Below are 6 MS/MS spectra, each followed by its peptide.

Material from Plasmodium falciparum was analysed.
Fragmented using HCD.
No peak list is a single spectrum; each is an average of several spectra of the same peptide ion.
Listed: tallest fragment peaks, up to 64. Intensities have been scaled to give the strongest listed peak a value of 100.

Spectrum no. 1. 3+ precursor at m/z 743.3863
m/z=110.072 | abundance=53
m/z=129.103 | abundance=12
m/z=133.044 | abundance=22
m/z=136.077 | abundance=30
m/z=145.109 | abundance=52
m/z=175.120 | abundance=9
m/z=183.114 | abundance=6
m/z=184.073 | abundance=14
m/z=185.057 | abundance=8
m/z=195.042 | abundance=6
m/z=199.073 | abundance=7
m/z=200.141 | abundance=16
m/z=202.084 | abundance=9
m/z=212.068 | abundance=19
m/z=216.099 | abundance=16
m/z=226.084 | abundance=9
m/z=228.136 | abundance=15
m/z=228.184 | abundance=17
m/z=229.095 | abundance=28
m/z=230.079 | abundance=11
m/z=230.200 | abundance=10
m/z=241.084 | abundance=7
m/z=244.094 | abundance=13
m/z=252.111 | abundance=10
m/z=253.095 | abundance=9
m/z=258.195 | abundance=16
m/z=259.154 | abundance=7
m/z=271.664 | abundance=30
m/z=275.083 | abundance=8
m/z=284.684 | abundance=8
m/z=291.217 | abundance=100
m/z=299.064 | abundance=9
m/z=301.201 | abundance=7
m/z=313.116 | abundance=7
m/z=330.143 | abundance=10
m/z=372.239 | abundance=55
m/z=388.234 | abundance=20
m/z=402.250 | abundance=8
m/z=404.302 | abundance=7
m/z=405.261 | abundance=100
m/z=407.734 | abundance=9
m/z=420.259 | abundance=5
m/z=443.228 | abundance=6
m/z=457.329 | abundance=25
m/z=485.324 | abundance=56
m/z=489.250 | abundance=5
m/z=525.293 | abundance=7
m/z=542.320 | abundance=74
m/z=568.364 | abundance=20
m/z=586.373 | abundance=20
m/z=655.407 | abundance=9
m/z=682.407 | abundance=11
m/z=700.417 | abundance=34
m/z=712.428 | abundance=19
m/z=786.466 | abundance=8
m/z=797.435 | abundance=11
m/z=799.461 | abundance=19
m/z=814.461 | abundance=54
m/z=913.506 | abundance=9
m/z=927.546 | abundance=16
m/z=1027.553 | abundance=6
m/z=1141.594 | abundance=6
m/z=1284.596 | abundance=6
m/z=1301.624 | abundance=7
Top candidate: [iTRAQ4plex]-INITNNIC[Carbamidomethyl]NNNSGIHNK[iTRAQ4plex] [0.99]
Fragment annotation: y1 +K[iTRAQ4plex] (291.217); y2 +N (405.261); y3 +H (542.320); y3^2 (271.664); y4 +I (655.407); y5 +G (712.428); y6 +S (799.461); y7 +N (913.506); y8 +N (1027.553); y9 +N (1141.594); y10 +C[Carbamidomethyl] (1301.624); b1 +[iTRAQ4plex]-I (258.195); b2 +N (372.239); b3 +I (485.324); b4 +T (586.373); b5 +N (700.417); b6 +N (814.461); b7 +I (927.546); y2-NH3 (388.234); y3-NH3 (525.293); y10-NH3 (1284.596); b4-H2O (568.364); b5-H2O (682.407); b6-NH3 (797.435); a1 (230.200); a3 (457.329); a6 (786.466); internal NS-H2O (184.073); internal NI-CO (200.141); internal NS (202.084); internal TN (216.099); internal NI (228.136); internal NN (229.095); internal HN (252.111); internal C[Carbamidomethyl]N (275.083); internal TNN (330.143); internal NITN (443.228); H immonium (110.072); C(cam) immonium (133.044); tag ion (145.109)

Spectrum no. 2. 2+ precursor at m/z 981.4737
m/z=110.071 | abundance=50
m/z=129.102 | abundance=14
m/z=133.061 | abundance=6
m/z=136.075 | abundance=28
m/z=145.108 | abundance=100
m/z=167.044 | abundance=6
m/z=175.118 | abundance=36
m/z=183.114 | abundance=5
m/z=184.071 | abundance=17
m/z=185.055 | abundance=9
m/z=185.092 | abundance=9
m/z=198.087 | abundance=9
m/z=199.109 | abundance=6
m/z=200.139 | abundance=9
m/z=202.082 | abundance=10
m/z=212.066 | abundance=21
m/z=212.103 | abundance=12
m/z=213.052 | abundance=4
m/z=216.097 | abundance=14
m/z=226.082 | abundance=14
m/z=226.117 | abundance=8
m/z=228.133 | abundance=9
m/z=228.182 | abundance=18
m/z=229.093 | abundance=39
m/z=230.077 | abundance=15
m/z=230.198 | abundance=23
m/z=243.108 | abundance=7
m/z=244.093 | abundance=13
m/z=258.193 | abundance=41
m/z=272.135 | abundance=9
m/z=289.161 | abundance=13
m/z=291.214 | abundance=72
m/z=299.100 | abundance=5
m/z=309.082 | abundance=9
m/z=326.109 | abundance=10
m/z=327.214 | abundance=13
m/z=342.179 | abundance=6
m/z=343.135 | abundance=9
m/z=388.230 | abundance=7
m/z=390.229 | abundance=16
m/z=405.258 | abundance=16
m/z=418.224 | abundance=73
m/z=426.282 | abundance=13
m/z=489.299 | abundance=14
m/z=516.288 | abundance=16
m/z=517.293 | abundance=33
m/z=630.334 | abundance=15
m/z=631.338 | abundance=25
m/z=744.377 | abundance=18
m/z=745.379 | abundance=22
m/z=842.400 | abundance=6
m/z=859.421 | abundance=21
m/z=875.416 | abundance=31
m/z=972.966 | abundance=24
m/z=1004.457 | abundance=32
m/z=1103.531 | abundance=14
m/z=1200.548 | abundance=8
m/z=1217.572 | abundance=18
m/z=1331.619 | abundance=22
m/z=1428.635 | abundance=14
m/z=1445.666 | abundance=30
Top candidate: [iTRAQ4plex]-IC[Carbamidomethyl]VNNNVEMNNVQNR [0.98]
Fragment annotation: y1 +R (175.118); y2 +N (289.161); y4 +VQ (516.288); y5 +N (630.334); y6 +N (744.377); y7 +M (875.416); y8 +E (1004.457); y9 +V (1103.531); y10 +N (1217.572); y11 +N (1331.619); y12 +N (1445.666); b1 +[iTRAQ4plex]-I (258.193); b2 +C[Carbamidomethyl] (418.224); b3 +V (517.293); b4 +N (631.338); b5 +N (745.379); b6 +N (859.421); y2-NH3 (272.135); b6-NH3 (842.400); b11-H2O (1428.635); a1 (230.198); a2 (390.229); a3 (489.299); precursor-NH3^2 (972.966); internal VQ-CO (200.139); internal VQ (228.133); internal NN (229.093); internal QN (243.108); internal NVQ (342.179); internal NNN (343.135); tag ion (145.108)

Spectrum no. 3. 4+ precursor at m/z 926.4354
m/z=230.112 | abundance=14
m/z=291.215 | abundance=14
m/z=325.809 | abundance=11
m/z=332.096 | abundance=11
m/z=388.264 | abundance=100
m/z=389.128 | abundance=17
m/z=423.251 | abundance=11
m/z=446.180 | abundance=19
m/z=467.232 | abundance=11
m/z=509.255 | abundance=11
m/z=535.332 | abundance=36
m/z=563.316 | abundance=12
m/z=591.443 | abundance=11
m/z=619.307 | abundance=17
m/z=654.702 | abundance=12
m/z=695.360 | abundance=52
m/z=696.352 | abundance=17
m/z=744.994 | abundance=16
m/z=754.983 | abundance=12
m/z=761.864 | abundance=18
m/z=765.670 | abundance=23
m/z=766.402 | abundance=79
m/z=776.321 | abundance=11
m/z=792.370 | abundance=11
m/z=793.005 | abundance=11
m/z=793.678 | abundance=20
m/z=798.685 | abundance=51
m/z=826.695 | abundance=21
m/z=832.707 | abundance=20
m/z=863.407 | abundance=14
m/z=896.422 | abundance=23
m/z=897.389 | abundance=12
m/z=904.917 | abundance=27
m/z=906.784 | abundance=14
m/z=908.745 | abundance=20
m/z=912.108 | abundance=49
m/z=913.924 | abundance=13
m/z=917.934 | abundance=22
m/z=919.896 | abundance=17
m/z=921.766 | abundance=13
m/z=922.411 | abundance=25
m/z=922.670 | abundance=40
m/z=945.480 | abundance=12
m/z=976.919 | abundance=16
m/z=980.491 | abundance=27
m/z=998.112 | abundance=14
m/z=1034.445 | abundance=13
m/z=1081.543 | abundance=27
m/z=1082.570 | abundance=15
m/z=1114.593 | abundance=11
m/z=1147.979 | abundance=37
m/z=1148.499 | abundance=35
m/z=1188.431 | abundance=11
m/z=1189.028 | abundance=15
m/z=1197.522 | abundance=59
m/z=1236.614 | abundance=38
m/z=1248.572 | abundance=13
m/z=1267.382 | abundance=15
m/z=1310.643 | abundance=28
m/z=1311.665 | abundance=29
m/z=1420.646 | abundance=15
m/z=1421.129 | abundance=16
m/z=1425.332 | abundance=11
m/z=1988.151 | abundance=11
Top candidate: [iTRAQ4plex]-K[iTRAQ4plex]NNISSSGC[Carbamidomethyl]NGSDNNNNNNVTQTDVAC[Carbamidomethyl]FPK[iTRAQ4plex] [0.90]
Fragment annotation: y1 +K[iTRAQ4plex] (291.215); y2 +P (388.264); y3 +F (535.332); y4 +C[Carbamidomethyl] (695.360); y5 +A (766.402); y7 +DV (980.491); y8 +T (1081.543); y10 +TQ (1310.643); y19^2 (1148.499); b5^2 (423.251); b9 (1236.614); y11-H2O^2 (696.352); internal GC[Carbamidomethyl]N (332.096); internal TQTD (446.180); y10 M+1 (1311.665)

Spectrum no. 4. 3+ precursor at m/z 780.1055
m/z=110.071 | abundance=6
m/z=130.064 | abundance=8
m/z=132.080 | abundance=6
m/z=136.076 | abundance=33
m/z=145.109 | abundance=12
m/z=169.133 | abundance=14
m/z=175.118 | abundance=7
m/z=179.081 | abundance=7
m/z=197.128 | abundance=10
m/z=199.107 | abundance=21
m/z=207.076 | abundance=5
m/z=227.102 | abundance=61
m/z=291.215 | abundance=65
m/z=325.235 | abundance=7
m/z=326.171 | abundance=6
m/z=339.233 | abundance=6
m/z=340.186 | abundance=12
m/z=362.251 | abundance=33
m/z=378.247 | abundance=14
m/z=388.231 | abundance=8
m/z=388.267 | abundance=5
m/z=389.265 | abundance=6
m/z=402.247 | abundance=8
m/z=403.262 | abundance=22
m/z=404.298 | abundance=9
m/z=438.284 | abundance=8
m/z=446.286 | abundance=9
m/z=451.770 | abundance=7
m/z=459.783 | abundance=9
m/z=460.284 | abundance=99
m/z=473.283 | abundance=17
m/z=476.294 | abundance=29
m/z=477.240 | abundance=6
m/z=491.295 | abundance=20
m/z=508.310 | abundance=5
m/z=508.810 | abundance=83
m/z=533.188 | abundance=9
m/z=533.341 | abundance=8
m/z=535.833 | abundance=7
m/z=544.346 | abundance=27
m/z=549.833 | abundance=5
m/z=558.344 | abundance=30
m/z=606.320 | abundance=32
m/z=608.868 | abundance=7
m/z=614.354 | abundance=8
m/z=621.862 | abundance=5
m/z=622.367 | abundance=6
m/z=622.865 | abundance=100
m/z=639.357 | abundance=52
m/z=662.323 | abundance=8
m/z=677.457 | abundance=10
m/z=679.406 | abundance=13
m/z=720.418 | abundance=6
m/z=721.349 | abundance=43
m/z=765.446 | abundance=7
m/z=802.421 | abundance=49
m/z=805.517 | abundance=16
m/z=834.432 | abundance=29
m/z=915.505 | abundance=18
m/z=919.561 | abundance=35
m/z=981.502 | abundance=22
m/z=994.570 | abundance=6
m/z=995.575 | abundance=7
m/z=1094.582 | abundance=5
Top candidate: [iTRAQ4plex]-K[iTRAQ4plex]FLQNPVEIFIDDEAK[iTRAQ4plex] [0.99]
Fragment annotation: y1 +K[iTRAQ4plex] (291.215); y2 +A (362.251); y3 +E (491.295); y4 +D (606.320); y5 +D (721.349); y6 +I (834.432); y7 +F (981.502); y8 +I (1094.582); b3 +[iTRAQ4plex]-K[iTRAQ4plex]FL (677.457); b3^2 (339.233); b4 +Q (805.517); b4^2 (403.262); b5 +N (919.561); b5^2 (460.284); b6^2 +P (508.810); b7^2 +V (558.344); b8^2 +E (622.865); b9^2 +I (679.406); y3-H2O (473.283); b5-NH3^2 (451.770); b7-NH3^2 (549.833); b8-NH3^2 (614.354); b13-H2O^2 (915.505); internal PV-CO (169.133); internal PV (197.128); internal PVE (326.171); tag ion (145.109)

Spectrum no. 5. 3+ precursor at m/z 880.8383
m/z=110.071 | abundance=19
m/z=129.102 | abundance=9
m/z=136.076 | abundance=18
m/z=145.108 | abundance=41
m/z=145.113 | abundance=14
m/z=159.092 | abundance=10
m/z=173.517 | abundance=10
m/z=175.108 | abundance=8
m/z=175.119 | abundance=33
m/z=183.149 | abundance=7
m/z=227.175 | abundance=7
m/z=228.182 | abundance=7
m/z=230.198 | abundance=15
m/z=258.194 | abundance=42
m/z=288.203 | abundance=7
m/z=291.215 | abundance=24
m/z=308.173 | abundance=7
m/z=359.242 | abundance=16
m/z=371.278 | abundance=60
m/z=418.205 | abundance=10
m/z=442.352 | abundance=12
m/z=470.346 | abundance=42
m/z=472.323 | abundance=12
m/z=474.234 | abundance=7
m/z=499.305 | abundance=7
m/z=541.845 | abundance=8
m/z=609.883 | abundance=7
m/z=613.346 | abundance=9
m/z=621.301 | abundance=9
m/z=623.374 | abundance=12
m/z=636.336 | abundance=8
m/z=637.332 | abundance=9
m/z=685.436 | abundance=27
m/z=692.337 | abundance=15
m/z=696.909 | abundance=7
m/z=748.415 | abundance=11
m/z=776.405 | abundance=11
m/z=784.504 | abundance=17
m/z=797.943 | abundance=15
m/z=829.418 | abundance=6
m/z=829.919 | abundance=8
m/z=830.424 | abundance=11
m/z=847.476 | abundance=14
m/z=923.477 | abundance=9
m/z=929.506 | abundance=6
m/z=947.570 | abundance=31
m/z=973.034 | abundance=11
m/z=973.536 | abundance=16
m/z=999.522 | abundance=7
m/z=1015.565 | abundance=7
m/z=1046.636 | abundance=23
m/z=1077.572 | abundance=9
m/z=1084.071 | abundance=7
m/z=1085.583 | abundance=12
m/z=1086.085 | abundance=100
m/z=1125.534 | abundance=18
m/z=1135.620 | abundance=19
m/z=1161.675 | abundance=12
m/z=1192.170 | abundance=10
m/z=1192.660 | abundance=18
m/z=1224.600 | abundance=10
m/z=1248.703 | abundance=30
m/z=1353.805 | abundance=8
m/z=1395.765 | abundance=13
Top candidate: [iTRAQ4plex]-IIVPEK[iTRAQ4plex]NYFSDVYVGNLIIR [0.99]
Fragment annotation: y1 +R (175.119); y2 +I (288.203); y6 (685.436); y7 +V (784.504); y8 +Y (947.570); y9 +V (1046.636); y11 +SD (1248.703); y12 +F (1395.765); y15^2 +K[iTRAQ4plex]NY (973.034); y17^2 +PE (1086.085); y18^2 +V (1135.620); y19^2 +I (1192.170); b1 +[iTRAQ4plex]-I (258.194); b2 +I (371.278); b3 +V (470.346); b7^2 (541.845); b8^2 +Y (623.374); b9^2 +F (696.909); b11^2 +SD (797.943); b12^2 +V (847.476); y17-NH3^2 (1077.572); a1 (230.198); a3 (442.352); internal LI (227.175); internal PEK[iTRAQ4plex] (499.305); internal PEK[iTRAQ4plex]N (613.346); internal PEK[iTRAQ4plex]NY (776.405); internal PEK[iTRAQ4plex]NYF (923.477); Y immonium (136.076); tag ion (145.108); y15^2 M+1 (973.536); y19^2 M+1 (1192.660)

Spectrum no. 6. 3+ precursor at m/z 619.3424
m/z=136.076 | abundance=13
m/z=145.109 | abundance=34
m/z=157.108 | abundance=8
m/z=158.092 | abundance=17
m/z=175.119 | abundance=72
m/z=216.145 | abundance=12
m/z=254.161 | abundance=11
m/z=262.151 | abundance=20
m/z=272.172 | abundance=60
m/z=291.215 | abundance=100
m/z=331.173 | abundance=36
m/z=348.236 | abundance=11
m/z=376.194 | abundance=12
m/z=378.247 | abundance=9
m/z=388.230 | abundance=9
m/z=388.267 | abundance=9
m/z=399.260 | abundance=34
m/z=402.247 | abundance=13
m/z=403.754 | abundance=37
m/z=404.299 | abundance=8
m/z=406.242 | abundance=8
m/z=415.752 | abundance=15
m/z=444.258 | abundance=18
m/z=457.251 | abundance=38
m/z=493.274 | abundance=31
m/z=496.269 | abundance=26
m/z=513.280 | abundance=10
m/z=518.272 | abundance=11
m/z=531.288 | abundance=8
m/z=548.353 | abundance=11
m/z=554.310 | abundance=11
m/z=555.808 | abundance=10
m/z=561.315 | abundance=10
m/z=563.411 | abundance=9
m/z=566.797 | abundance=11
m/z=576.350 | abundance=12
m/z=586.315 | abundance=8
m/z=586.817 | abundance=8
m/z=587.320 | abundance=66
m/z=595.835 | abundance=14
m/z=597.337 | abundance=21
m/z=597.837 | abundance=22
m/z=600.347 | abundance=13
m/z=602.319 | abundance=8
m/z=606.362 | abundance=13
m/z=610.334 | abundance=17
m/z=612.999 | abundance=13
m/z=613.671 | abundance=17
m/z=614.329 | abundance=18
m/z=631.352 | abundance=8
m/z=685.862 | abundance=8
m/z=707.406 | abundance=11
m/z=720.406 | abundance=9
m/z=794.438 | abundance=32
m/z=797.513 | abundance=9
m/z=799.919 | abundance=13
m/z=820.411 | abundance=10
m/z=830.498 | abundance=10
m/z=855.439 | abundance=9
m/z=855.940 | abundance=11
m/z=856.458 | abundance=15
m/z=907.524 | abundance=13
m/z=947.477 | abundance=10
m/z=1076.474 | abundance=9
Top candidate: [iTRAQ4plex]-IVENEQSDSFK[iTRAQ4plex]K[iTRAQ4plex] [0.99]
Fragment annotation: y1 +K[iTRAQ4plex] (291.215); y2 +K[iTRAQ4plex] (563.411); y4 +SF (797.513); y4^2 (399.260); y9^2 (685.862); y11^2 +VE (799.919); b4 (600.347); y7-NH3^2 (555.808); precursor-NH3^3 (613.671); tag ion (145.109)